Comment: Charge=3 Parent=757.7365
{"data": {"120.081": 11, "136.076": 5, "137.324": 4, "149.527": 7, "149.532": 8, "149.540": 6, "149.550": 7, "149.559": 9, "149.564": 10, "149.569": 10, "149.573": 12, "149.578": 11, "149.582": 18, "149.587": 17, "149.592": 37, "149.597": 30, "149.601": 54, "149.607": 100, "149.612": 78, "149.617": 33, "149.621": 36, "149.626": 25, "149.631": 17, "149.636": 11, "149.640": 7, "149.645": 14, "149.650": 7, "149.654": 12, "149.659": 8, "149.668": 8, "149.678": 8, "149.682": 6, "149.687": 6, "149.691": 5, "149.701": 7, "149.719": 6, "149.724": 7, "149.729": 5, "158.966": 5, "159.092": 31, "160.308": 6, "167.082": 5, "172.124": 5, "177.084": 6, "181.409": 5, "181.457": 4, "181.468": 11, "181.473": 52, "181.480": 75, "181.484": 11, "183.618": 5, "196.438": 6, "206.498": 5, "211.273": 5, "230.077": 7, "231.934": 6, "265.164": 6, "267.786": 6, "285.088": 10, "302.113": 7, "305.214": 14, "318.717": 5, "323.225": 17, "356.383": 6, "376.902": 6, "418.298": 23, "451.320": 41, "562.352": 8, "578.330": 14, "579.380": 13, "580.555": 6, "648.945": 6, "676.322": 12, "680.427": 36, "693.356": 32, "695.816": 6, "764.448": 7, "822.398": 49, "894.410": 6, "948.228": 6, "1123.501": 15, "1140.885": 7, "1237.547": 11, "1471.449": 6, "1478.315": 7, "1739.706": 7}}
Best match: (tmtpro)-IC(cam)DQ(deam)WDNLGALTQK(tmtpro) (secure)
PTMs: a TMTpro tag on the N-terminus, carbamidomethylation on C2, deamidation on Q4 and a TMTpro tag on K14 | Error: +0.6 ppm | Explained intensity: 22% | Measured neutral mass: 2270.188 Da | Stretches of unproven order: W5-D6, L8-L11
Fragment assignments: {"imm W": 159.092, "intact tag": 305.214, "b1+": 418.298, "y1+": 451.320, "y2-NH3+": 562.352, "b2+": 578.330, "y2+": 579.380, "y3+": 680.427, "b3+": 693.356, "b4+": 822.398, "b6+": 1123.501, "b7+": 1237.547}

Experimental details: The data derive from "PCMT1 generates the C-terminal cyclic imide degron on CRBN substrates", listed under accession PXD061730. Species listed for the study: Homo sapiens and Mus musculus. The sample: run type: fraction series; material: hippocampus; tmt channels: wild type and Crbn knockout mice (4 each); fraction: 10. The peptides come from proteins digested with trypsin. Data were collected with HCD fragmentation on Orbitrap Eclipse.